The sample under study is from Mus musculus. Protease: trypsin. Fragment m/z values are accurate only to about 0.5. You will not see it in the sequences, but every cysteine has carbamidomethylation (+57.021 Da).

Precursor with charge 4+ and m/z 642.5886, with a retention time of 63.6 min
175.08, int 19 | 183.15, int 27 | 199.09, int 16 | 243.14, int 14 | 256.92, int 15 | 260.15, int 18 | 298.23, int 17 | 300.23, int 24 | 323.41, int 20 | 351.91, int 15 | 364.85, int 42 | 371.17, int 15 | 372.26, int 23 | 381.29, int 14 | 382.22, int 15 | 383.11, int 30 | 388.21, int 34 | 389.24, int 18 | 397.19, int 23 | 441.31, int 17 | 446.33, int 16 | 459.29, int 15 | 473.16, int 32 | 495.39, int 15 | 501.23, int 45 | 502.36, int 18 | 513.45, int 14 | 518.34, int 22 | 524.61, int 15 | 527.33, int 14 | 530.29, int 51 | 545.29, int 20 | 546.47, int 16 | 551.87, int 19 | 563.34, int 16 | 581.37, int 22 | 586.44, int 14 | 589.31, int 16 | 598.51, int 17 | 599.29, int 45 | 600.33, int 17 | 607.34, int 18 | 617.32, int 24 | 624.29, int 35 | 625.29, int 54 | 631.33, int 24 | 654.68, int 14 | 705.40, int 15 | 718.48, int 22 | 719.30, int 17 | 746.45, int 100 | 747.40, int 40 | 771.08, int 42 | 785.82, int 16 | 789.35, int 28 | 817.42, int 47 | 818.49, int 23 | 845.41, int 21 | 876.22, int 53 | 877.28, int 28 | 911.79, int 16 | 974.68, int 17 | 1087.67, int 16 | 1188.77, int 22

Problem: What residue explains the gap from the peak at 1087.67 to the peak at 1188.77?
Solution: A difference of 101.10 is observed; it matches threonine (T), residue mass 101.05.

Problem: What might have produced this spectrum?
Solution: RSQSASEAPLSQHTLETLLEEIK - 99%

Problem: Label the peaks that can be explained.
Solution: 260.15: y2, 389.24: y3, 518.34: y4, 631.33: y5, 845.41: y7, 974.68: y8, 1087.67: y9, 1188.77: y10, 771.08: y13^2+, 876.22: y15^2+, 911.79: y16^2+, 372.26: b3, 459.29: b4, 530.29: b5, 617.32: b6, 746.45: b7, 817.42: b8, 441.31: b4-18, 599.29: b6-18, 589.31: a6, 747.40: b7 isotope, 818.49: b8 isotope